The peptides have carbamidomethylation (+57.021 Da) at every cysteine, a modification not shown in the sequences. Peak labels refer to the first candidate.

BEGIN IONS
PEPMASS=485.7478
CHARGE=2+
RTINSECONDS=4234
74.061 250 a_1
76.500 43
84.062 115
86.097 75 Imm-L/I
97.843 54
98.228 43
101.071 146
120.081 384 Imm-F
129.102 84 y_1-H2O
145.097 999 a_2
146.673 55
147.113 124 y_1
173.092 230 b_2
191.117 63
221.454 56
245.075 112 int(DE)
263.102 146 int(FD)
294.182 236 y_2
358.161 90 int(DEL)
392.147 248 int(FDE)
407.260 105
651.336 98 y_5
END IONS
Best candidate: TAFDELFK
How sure: almost certain, 99%
Modifications: none; Elemental formula: C46H67N9O14; Mass error: +0.3 ppm; Bond coverage: 4 of 7; Source protein: ABC transporter, ATP-binding protein (SPD_0671, A0A0H2ZN36); Organism: Streptococcus pneumoniae; Neutral mass: 969.481 Da

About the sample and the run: Organisms in this study: Streptococcus pneumoniae TIGR4 and Streptococcus pneumoniae D39. Peptides were generated by digestion with trypsin. Instrument: Q Exactive HF.